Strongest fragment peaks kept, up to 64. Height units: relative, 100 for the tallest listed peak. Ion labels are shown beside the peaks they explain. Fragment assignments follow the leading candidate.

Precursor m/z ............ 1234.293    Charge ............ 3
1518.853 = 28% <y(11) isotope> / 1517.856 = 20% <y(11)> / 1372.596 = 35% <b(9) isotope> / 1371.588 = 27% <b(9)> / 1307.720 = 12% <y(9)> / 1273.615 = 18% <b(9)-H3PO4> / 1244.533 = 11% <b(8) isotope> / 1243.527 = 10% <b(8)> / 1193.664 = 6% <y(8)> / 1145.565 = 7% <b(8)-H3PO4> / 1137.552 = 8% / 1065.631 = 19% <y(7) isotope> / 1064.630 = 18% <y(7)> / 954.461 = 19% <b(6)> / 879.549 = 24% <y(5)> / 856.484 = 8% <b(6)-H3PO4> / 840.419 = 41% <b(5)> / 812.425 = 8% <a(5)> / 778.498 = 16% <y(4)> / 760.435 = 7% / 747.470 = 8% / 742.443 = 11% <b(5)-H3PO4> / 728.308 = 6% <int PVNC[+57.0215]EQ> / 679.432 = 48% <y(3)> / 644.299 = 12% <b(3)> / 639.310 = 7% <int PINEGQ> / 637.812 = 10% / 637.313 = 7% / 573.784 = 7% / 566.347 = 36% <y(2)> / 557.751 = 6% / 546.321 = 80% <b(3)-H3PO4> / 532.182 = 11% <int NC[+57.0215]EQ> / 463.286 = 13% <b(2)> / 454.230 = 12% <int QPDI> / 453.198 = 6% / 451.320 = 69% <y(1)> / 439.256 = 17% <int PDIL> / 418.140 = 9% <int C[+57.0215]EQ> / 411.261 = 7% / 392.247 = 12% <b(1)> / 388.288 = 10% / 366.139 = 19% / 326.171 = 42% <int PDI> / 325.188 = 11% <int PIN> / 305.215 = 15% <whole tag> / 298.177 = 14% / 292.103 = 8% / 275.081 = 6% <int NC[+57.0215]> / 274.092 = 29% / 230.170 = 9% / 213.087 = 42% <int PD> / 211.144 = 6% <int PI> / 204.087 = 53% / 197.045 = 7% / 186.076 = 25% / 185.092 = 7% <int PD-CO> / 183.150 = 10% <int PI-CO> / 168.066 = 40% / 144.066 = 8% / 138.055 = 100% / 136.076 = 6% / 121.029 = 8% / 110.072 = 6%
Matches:
- [+304.2071]-SAT[+79.9663]PVNC[+57.0215]EQPDILVSSTPINEGQTVLDK[+304.2071] (99%)
PTMs: a TMTpro tag on the N-terminus, phosphorylation on T3, carbamidomethylation on C7 and a TMTpro tag on K28 | Bond coverage: 16 of 27 | Species: Homo sapiens | Precursor neutral mass: 3699.857 Da | Order not shown by the fragments: P4-V5, C7-E8, P10-T17, P18-I19, G22-Q23

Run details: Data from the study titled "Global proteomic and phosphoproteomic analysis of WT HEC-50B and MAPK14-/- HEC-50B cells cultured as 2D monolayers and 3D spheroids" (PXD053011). The sample analysed here came from Homo sapiens. The study asks how 3D spheroid culture, which mimics malignant peritoneal effusion, changes the proteome and phosphoproteome of high grade endometrial carcinoma cells, and whether the kinase MAPK14 (p38a) is needed for these changes. Wild type and MAPK14 knockout HEC-50B cells were grown as 2D monolayers or 3D spheroids for 12 days in biological triplicate, then TMTpro 16plex labelled and pooled. These runs are the phosphopeptide-enriched fractions of the pooled plex. Recorded for this sample: strain: HEC-50B; material: cells; time: 12 days culture; extract: phosphopeptides (Fe-NTA enrichment); mixed conditions: wild type and MAPK14 knockout, 2D monolayer and 3D spheroid; fraction: 3. Proteolysis was carried out with trypsin. Spectra were recorded on Orbitrap Exploris 480 using HCD fragmentation.